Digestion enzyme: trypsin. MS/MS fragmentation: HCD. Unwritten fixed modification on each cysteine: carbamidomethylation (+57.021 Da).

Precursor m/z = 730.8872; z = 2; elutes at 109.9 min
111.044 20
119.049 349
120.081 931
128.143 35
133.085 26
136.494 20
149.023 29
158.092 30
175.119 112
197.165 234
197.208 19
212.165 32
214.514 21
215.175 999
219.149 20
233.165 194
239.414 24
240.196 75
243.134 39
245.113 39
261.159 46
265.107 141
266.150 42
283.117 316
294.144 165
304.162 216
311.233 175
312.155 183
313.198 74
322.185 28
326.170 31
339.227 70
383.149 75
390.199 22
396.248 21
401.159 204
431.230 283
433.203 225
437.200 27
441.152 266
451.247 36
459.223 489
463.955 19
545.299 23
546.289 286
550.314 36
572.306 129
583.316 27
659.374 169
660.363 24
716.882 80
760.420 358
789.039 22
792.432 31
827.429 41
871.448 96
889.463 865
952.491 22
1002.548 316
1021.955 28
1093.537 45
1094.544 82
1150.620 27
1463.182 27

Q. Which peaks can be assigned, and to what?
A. {"120.081": "Imm-F", "158.092": "y1-NH3", "175.119": "y1", "233.165": "int FI-CO", "243.134": "int IE", "261.159": "int FI", "294.144": "b3-H2O", "304.162": "y2", "312.155": "b3", "431.230": "a4", "433.203": "y3", "459.223": "b4", "546.289": "y4", "572.306": "b5", "659.374": "y5", "760.420": "y6", "871.448": "y7-H2O", "889.463": "y7", "1002.548": "y8"}

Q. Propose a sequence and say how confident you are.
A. (-17.03)-QTVFIETLIEER
Probability correct: 99%
Could also be: none